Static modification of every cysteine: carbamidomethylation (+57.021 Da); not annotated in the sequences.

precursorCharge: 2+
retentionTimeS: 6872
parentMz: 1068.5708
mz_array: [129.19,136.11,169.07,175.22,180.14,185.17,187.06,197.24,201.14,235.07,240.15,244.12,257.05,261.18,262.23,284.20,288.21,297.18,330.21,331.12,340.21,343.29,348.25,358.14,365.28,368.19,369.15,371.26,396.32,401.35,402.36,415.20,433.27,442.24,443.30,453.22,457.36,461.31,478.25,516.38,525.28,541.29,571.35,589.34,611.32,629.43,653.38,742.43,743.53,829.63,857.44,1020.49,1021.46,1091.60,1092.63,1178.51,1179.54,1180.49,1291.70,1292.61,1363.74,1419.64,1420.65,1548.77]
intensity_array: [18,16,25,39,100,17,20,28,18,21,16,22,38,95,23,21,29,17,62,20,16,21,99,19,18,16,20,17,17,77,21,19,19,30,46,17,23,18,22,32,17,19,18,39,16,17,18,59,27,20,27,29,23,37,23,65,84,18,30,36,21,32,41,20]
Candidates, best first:
1) LM[Oxidation]SLQQGAISAYDLLDLLR	0.99
Mods: oxidation on M2; Theoretical neutral mass: 2135.1296 Da; Intensity explained: 52%; Bonds covered: 16 of 18; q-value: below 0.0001; Residues whose order the peaks leave open: L1-M2, G7-A8
Peak assignments:
imm Y	136.11
y1	175.22
b2	261.18
y2	288.21
b3-H2O	330.21
b3	348.25
y3	401.35
y3 M+1	402.36
a4	433.27
b4-H2O	443.30
b4	461.31
y4	516.38
b5-H2O	571.35
b5	589.34
y5-H2O	611.32
y5	629.43
y6	742.43
y6 M+1	743.53
y15-H2O^2+	829.63
y7	857.44
y8	1020.49
y8 M+1	1021.46
y9	1091.60
y9 M+1	1092.63
y10	1178.51
y11	1291.70
y13	1419.64

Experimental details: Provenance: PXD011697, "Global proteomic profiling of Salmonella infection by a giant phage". Conditions of this sample: organism: Salmonella enterica serovar Typhimurium; material: cells; medium: M9CA medium with glucose. Enzymatic digestion was performed using trypsin. Spectra were acquired on Orbitrap Fusion Lumos. MS2 resolution: low (0.5 m/z tolerance).